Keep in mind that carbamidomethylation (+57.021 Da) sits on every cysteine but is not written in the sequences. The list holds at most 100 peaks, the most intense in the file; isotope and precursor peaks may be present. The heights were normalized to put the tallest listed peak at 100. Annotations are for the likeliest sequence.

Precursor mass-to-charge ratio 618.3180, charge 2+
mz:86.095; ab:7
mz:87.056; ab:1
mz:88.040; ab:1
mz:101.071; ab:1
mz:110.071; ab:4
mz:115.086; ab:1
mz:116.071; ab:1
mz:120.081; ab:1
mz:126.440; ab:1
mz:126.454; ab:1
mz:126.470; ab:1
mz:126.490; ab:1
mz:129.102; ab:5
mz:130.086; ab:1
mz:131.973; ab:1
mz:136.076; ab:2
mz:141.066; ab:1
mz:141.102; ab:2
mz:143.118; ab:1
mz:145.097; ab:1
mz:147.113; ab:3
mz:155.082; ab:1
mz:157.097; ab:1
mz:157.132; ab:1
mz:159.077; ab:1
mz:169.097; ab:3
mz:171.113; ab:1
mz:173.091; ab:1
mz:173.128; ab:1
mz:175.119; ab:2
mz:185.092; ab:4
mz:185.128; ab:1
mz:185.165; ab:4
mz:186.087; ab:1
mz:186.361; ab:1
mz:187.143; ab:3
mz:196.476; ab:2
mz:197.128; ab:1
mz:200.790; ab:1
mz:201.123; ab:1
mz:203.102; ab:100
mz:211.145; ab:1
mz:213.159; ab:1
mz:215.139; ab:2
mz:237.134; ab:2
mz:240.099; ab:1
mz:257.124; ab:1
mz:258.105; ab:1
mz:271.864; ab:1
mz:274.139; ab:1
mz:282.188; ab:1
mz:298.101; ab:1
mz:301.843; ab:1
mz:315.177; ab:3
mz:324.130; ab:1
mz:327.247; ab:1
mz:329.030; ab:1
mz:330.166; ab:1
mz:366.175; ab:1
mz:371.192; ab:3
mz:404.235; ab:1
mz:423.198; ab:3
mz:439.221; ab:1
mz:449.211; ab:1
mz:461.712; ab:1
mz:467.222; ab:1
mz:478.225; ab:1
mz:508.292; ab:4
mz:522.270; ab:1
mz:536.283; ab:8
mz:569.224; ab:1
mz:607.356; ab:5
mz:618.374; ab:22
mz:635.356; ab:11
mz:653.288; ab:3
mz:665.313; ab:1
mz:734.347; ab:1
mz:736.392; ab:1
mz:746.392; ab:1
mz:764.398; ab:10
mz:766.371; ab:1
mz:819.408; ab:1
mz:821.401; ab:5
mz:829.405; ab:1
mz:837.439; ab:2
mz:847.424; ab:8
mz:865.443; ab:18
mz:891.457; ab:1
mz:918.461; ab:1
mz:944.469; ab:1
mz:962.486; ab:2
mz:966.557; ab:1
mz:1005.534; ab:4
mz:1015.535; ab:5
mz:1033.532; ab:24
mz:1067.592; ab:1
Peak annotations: y2+ +PS 203.102, y3+ +A 274.139, y4+ +P 371.192, b2+ +LV 213.159, b5+ +GEH 536.283, b6+ +V 635.356, b7+ +E 764.398, b8+ +T 865.443, b9+ +P 962.486, b10+ +A 1033.532, y1-H2O+ 88.040, y2-H2O+ 185.092, b8-H2O+ 847.424, a2+ 185.165, a5+ 508.292, a6+ 607.356, a10+ 1005.534, internal VG-CO 129.102, internal PA-CO 141.102, internal VG 157.097, internal PA 169.097, internal HV 237.134, internal GEH 324.130, internal VET 330.166, internal EHV 366.175, internal VGEH 423.198, internal HVET 467.222, immonium L/I 86.095, immonium H 110.071
Sequence: LVGEHVETPAPS (99%)
Molecular formula: C54H86N14O19
Calculated mass: 1234.6194 Da
Mass error: +1.7 ppm
Intensity explained: 71%
Bonds covered: 7 of 11
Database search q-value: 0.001
Species: Sordaria macrospora
Neutral mass: 1234.621 Da
Cleavage: one end was not made by the enzyme

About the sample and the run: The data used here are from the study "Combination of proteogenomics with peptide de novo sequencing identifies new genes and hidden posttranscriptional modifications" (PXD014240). Sample from Sordaria macrospora. Experimental condition: strain: R19027 (wild type); genotype: wild type; genome: PRJNA391581; material: mycelium; time: 7 days; medium: BMM liquid medium; method: trypsin digestion, pH 8. The proteins were cleaved with trypsin.